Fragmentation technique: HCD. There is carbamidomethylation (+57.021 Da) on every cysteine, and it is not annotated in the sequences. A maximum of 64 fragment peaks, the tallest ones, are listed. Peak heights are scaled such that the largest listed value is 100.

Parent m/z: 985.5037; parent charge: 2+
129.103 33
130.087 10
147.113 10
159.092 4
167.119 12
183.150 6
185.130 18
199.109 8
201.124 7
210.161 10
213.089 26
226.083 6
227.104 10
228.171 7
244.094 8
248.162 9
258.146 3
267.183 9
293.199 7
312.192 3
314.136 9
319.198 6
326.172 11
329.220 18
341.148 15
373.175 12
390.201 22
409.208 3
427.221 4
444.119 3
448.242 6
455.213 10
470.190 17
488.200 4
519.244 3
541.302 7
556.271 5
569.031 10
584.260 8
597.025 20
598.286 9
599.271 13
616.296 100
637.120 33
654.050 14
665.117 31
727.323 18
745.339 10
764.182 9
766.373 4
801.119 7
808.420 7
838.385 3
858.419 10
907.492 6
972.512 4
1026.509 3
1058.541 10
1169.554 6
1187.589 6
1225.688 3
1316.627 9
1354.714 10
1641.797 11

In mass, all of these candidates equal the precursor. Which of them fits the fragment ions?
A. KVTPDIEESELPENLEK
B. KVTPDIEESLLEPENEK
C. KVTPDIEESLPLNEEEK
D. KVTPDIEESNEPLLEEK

Answer: B

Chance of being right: 99%
Fragment assignments: y1-H2O = 129.103, y1-NH3 = 130.087, y1 = 147.113, internal TP = 199.109, internal VT = 201.124, b2-H2O = 210.161, internal PD = 213.089, internal EN-H2O = 226.083, internal EP = 227.104, b2 = 228.171, internal EN = 244.094, y2-H2O = 258.146, b3-NH3 = 312.192, internal TPD = 314.136, internal PDI = 326.172, b3 = 329.220, internal PEN = 341.148, y3-NH3 = 373.175, y3 = 390.201, internal TPDI = 427.221, internal PDIE = 455.213, internal EPEN = 470.190, y4 = 519.244, b5 = 541.302, internal PDIEE = 584.260, y5-H2O = 598.286, y5-NH3 = 599.271, y5 = 616.296, y6-H2O = 727.323, y6 = 745.339, y7 = 858.419, y9 = 1058.541, y10 = 1187.589, y11 = 1316.627, b12 = 1354.714, y14 = 1641.797